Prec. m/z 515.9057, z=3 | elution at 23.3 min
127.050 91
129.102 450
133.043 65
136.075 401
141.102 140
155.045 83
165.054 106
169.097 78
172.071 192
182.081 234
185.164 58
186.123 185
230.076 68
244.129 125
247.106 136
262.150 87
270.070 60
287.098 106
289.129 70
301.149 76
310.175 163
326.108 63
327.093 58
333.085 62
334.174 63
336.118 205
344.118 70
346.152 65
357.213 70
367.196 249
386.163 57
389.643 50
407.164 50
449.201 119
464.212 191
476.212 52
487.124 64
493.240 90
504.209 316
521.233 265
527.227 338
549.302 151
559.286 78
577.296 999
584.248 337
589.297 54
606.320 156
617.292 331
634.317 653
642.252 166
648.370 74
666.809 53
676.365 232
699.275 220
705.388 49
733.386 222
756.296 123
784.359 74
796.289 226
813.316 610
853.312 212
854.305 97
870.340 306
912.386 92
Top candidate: KDGYLVGNDGCKYN, firm, 99%
Molecular formula: C66H100N18O23S
Explained intensity: 55%
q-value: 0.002
Observed mass: 1544.695 Da
Marked peaks:
127.050 91 ?
129.102 450 ?
133.043 65 ?
136.075 401 immonium Y
141.102 140 ?
155.045 83 ?
165.054 106 ?
169.097 78 ?
172.071 192 int. GN
182.081 234 ?
185.164 58 ?
186.123 185 ?
230.076 68 int. ND
244.129 125 b(2)
247.106 136 ?
262.150 87 ?
270.070 60 ?
287.098 106 int. GND
289.129 70 ?
301.149 76 b(3)
310.175 163 ?
326.108 63 ?
327.093 58 ?
333.085 62 ?
334.174 63 int. GYL
336.118 205 int. DGY
344.118 70 int. GNDG
346.152 65 ?
357.213 70 ?
367.196 249 b(7)++
386.163 57 int. VGND
389.643 50 ?
407.164 50 y(7)++
449.201 119 int. DGYL
464.212 191 b(4)
476.212 52 ?
487.124 64 ?
493.240 90 ?
504.209 316 ?
521.233 265 ?
527.227 338 y(4)
549.302 151 a(5)
559.286 78 b(5)-H2O
577.296 999 b(5)
584.248 337 y(5)
589.297 54 ?
606.320 156 ?
617.292 331 ?
634.317 653 ?
642.252 166 ?
648.370 74 a(6)
666.809 53 ?
676.365 232 b(6)
699.275 220 y(6)
705.388 49 a(7)
733.386 222 b(7)
756.296 123 ?
784.359 74 ?
796.289 226 y(7)-NH3
813.316 610 y(7)
853.312 212 y(8)-NH3
854.305 97 ?
870.340 306 y(8)
912.386 92 ?

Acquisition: Recorded for this sample: organism: Tityus metuendus; material: crude soluble venom; extract: multi-enzymatic limited digestion (trypsin, Glu-C, chymotrypsin); method: nanoLC-MS/MS, Q Exactive Plus, positive mode, DDA Top12. Precursors were fragmented using HCD.